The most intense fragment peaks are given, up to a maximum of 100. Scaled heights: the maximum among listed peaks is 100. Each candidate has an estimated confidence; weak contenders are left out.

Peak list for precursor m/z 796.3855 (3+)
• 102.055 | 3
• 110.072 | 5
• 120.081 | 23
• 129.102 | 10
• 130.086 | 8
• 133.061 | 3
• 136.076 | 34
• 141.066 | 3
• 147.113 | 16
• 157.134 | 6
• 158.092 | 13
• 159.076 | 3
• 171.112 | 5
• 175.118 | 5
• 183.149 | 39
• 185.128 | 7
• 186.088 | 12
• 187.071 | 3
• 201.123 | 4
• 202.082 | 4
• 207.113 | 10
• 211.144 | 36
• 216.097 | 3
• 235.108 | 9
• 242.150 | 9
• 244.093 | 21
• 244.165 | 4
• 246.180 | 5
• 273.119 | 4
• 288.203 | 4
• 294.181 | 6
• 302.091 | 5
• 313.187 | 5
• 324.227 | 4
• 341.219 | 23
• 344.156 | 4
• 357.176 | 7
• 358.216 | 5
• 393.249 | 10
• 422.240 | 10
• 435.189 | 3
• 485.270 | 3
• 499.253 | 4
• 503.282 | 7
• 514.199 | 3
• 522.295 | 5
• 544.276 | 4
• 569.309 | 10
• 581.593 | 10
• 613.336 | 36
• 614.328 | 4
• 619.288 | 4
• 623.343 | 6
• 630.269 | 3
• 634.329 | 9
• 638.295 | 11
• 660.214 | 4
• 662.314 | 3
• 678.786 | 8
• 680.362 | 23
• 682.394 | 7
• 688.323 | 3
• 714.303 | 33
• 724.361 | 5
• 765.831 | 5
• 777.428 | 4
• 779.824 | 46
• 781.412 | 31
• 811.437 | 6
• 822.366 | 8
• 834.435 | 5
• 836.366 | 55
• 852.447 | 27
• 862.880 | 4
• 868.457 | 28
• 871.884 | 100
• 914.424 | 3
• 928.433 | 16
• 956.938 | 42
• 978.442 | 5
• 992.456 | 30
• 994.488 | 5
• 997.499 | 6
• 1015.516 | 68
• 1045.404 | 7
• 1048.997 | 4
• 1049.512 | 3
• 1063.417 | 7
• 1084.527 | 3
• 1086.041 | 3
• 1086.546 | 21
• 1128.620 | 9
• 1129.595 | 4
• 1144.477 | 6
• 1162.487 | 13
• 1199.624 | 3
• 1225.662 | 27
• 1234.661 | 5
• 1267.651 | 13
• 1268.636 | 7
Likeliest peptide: NADDDEKTSSVPLFGEIFGAFK
Estimated probability: 0.98
PTMs: none; Chemical formula: C107H159N25O37; Backbone bonds with an ion: 13 of 21; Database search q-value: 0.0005; Precursor neutral mass: 2386.135 Da; Residues the ladder does not order: N1-A2, D3-E6, K7-S10, G19-A20
Identified fragments: immonium E = 102.055; immonium F = 120.081; y1-H2O = 129.102; y1-NH3 = 130.086; y1 = 147.113; a2 = 158.092; b2 = 186.088; a3 = 273.119; y2 = 294.181; y4 = 422.240; internal-PLFGE = 544.276; y5 = 569.309; y11 2+ = 613.336; b12 2+ = 630.269; b6 = 660.214; y6 = 682.394; y7 = 811.437; y8 = 868.457; y9 = 1015.516; b10-H2O = 1045.404; b10 = 1063.417; y10 = 1128.620; b11-H2O = 1144.477; b11 = 1162.487; y11 = 1225.662

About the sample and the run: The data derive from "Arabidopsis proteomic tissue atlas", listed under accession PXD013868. Taxonomy: Arabidopsis thaliana. The protease used was trypsin. The fragmentation method was HCD, and the measurements were made on Q Exactive HF.